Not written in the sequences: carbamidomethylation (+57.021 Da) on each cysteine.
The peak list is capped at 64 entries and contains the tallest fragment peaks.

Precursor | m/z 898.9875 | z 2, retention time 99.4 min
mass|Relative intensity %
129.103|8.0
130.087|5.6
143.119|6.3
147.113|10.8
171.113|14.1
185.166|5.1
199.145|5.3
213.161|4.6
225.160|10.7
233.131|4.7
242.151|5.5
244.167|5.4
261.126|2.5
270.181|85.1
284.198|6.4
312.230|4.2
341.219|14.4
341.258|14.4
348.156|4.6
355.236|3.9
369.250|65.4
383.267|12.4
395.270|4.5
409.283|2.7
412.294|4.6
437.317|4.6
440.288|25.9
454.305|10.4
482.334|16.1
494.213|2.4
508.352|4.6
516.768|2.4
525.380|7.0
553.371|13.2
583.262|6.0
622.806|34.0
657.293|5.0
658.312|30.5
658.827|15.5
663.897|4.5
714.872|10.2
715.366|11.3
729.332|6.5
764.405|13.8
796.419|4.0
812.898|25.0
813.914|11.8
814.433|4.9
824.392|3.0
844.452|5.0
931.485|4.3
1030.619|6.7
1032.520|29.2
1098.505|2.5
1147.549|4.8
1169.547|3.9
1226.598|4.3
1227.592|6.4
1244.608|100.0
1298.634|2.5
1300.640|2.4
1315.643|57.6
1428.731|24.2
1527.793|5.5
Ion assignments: y1-H2O (129.103) | y1-NH3 (130.087) | a2 (143.119) | y1 (147.113) | b2 (171.113) | int LV-CO (185.166) | int VV (199.145) | int LV (213.161) | b3 (270.181) | int VIA (284.198) | int LVV (312.230) | a4 (341.258) | b4 (369.250) | int VVIA (383.267) | b5 (482.334) | y9^2 (516.768) | a6 (525.380) | b6 (553.371) | y11^2 (622.806) | y13^2 (714.872) | y14^2 (764.405) | y7 (844.452) | y8 (931.485) | y9 (1032.520) | y10 (1147.549) | y11-H2O (1226.598) | y11-NH3 (1227.592) | y11 (1244.608) | y12 (1315.643) | y13 (1428.731) | y14 (1527.793)
Assignment: GLVVIAPDTSPRGCNIK
Probability: 99%
Could also be: none
Modified residues: only the fixed ones; Theoretical neutral mass: 1795.9615 Da; Error: -0.6 ppm; Species: Homo sapiens; Residues whose order the peaks leave open: G1-L2, P11-I16

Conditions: Taxonomy: Homo sapiens. Conditions of this sample: method: Q Exactive, LC-MS/MS. Peptides were fragmented with HCD.